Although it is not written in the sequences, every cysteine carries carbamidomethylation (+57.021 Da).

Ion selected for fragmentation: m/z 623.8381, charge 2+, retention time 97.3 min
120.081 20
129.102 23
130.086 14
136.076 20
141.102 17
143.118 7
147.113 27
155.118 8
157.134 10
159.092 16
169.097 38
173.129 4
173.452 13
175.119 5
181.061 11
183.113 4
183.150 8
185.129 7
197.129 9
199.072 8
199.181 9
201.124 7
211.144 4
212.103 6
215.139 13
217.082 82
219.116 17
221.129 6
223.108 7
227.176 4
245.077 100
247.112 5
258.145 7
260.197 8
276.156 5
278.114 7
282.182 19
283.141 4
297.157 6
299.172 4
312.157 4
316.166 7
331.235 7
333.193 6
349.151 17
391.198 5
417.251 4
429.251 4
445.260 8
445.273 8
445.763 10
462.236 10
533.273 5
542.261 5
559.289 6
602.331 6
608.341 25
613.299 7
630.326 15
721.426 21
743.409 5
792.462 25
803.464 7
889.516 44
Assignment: DELPAIYNALK (99%)
Molecular formula: C57H91N13O18
Monoisotopic mass: 1245.6605 Da
Share of listed intensity explained: 67%
Cleavages seen: 8 of 10
Source protein: ATP synthase subunit beta (atpD, Q8RGE2)
Organism: Fusobacterium nucleatum
Neutral mass: 1245.662 Da
Stretches of unproven order: D1-E2, Y7-N8
Assigned peaks: 129.102: y(1)-H2O | 130.086: y(1)-NH3 | 136.076: imm Y | 141.102: internal-PA-CO | 147.113: y(1) | 157.134: internal-AI-CO | 169.097: internal-PA | 183.150: internal-LP-CO | 185.129: internal-AI | 211.144: internal-LP | 217.082: a(2) | 245.077: b(2) | 260.197: y(2) | 278.114: internal-YN | 282.182: internal-LPA | 299.172: internal-NAL | 331.235: y(3) | 349.151: internal-YNA | 391.198: internal-IYN | 445.260: y(8) 2+ | 462.236: internal-AIYN | 559.289: internal-PAIYN | 608.341: y(5) | 630.326: internal-PAIYNA | 721.426: y(6) | 792.462: y(7) | 889.516: y(8)

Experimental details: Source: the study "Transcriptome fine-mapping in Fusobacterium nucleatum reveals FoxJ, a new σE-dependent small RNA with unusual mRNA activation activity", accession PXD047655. Derived from Fusobacterium nucleatum subsp. nucleatum ATCC 23726. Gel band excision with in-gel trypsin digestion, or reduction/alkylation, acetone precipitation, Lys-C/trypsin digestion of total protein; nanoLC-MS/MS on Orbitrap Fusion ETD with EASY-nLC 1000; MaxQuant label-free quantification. Sample conditions: strain: ATCC 23726; material: cells; genome: NZ_CP028109.1. The enzyme used for digestion was trypsin. Note that the data were acquired on Orbitrap Fusion with HCD fragmentation.